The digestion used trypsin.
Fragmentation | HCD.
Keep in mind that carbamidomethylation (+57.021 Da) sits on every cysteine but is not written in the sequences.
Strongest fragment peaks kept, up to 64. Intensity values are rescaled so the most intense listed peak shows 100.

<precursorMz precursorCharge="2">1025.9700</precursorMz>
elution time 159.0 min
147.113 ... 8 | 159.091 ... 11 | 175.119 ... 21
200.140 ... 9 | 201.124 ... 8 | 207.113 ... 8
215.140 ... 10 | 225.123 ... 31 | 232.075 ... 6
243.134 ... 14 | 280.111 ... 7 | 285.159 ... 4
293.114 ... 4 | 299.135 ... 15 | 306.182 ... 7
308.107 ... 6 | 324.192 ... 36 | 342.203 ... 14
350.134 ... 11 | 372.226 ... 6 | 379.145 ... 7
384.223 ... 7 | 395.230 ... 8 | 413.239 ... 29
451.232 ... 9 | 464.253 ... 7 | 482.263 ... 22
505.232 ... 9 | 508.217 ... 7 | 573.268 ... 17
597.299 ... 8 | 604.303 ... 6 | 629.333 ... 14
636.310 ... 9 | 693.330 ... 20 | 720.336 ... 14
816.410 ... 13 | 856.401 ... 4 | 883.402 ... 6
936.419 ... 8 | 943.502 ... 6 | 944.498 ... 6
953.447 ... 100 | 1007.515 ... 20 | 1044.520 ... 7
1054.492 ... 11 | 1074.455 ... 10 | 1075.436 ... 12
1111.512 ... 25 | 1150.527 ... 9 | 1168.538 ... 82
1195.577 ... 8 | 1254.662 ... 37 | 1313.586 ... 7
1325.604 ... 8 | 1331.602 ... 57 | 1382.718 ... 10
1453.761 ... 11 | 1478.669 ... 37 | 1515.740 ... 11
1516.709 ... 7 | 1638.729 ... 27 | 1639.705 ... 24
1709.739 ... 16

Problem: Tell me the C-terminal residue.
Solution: Arginine, i.e. R.

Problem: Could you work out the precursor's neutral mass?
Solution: It comes to 2049.925 Da, via (m/z − 1.00728) × 2.

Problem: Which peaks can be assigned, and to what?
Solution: 175.119 -> y1 +R | 451.232 -> y3 +FE | 636.310 -> y5 +GQ | 693.330 -> y6 +G | 856.401 -> y7 +Y | 953.447 -> y8 +P | 1054.492 -> y9 +T | 1111.512 -> y10 +G | 1168.538 -> y11 +G | 1331.602 -> y12 +Y | 1478.669 -> y13 +F | 1709.739 -> y15 +AC | 243.134 -> b2 +[Acetyl]-LS | 342.203 -> b3 +V | 413.239 -> b4 +A | 573.268 -> b5 +C | 720.336 -> b6 +F | 883.402 -> b7 +Y | 936.419 -> y8-NH3 | 1150.527 -> y11-H2O | 1313.586 -> y12-H2O | 225.123 -> b2-H2O | 324.192 -> b3-H2O | 395.230 -> b4-H2O | 215.140 -> a2 | 232.075 -> int(AC) | 280.111 -> int(CF-CO) | 308.107 -> int(CF) | 379.145 -> int(ACF)

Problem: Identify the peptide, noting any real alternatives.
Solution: [Acetyl]-LSVACFYGGTPYGGQFER
Chance of being right: 0.99
Also possible: n/a

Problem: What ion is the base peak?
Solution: The ion observed at m/z 953.447 is y8. It represents the last 8 residues (PYGGQFER), charge 1+.